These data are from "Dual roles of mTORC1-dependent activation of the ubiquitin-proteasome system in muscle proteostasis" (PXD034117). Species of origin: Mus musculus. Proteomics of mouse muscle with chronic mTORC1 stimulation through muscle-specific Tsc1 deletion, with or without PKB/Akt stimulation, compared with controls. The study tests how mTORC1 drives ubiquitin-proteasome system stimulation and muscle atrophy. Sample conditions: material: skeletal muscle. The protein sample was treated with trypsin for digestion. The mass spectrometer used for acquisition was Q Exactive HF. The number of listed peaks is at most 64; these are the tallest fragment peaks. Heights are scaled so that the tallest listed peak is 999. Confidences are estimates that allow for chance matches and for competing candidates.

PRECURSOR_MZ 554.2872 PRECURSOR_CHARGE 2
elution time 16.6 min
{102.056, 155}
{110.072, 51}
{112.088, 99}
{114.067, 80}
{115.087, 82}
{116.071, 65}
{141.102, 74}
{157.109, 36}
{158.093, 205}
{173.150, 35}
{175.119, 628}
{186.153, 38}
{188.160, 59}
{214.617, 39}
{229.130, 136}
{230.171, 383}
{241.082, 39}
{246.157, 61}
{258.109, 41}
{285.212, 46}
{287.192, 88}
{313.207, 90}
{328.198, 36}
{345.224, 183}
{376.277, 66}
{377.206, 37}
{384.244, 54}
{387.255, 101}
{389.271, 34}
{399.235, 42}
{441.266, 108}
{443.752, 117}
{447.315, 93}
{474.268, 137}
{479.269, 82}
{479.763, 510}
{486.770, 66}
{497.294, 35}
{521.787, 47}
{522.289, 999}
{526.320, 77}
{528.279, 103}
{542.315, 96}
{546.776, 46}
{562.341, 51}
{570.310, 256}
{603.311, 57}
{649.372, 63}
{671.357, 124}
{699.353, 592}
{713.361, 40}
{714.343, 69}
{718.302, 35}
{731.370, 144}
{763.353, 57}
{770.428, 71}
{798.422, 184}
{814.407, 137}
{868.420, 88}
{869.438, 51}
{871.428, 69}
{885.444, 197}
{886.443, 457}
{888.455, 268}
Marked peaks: 175.119 y1 +R, 246.157 y2 +A, 345.224 y3 +V, 474.268 y4 +E, 603.311 y5 +E, 731.370 y6 +Q, 377.206 b1 +(tmt)-M(ox), 763.353 b4 +QEE, 157.109 y1-18, 158.093 y1-17, 229.130 y2-17, 328.198 y3-17, 713.361 y6-18, 714.343 y6-17, 441.266 b2-64, 570.310 b3-64, 699.353 b4-64, 798.422 b5-64, 522.289 p-64^2+, 102.056 imm E, 112.088 imm R-17, 230.171 tag ion
Peptide call: (tmt)-M(ox)QEEVAR
How sure: 0.99
Lower-ranked matches: none found
Modifications: a TMT 6/10/11-plex tag on the N-terminus and oxidation on M1 | Precursor mass error: +0.5 ppm | Intensity explained: 53% | Bonds covered: 6 of 6 | Species: Mus musculus